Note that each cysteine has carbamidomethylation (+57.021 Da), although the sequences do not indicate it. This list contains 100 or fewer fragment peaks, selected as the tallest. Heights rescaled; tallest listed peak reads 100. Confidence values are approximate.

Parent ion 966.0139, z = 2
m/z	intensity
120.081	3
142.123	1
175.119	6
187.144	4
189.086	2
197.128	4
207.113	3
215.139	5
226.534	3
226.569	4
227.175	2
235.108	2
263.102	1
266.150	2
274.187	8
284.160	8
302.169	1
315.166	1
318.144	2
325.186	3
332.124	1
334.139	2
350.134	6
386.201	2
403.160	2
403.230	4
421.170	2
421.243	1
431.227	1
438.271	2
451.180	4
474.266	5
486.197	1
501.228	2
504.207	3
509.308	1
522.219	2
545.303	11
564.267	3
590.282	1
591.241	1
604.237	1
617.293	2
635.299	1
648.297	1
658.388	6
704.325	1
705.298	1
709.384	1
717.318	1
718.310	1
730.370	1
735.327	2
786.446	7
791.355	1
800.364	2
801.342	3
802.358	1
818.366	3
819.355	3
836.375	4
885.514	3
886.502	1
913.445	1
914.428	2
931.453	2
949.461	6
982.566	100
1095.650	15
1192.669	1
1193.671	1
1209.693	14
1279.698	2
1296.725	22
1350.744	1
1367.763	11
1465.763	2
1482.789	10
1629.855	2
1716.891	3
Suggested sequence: ITSFDASNLPVQIAAEVR
Reliability: near certain, 99%
Molecular formula: C85H139N23O28 | Explained intensity: 87% | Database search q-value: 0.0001 | Protein's organism: Fervidobacterium pennivorans | Observed mass: 1930.013 Da
What each peak is: 120.081: immonium F, 175.119: y1, 187.144: a2, 189.086: TS internal, 197.128: b2-H2O, 207.113: SF-CO internal, 215.139: b2, 235.108: SF internal, 263.102: FD internal, 274.187: y2, 284.160: b3-H2O, 302.169: b3, 315.166: SNL internal, 325.186: NLP internal, 332.124: SFD-H2O internal, 334.139: FDA internal, 350.134: SFD internal, 386.201: y3-NH3, 403.230: y3, 421.170: SFDA internal, 431.227: b4-H2O, 438.271: LPVQ internal, 451.180: TSFD internal, 474.266: y4, 509.308: PVQIA internal, 545.303: y5, 564.267: b5, 617.293: b6-H2O, 635.299: b6, 658.388: y6, 704.325: b7-H2O, 786.446: y7, 818.366: b8-H2O, 819.355: b8-NH3, 836.375: b8, 885.514: y8, 931.453: b9-H2O, 949.461: b9, 982.566: y9, 1095.650: y10, 1192.669: y11-NH3, 1193.671: y11-NH3 isotope, 1209.693: y11, 1279.698: y12-NH3, 1296.725: y12, 1350.744: y13-NH3, 1367.763: y13, 1465.763: y14-NH3, 1482.789: y14, 1629.855: y15, 1716.891: y16

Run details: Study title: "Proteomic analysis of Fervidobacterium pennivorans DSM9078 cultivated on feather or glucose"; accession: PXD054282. The sample was taken from Fervidobacterium pennivorans DSM 9078. Sample conditions: strain: DSM 9078; genome: CP003260. The proteins had been digested by trypsin. Recorded on Orbitrap Exploris 480.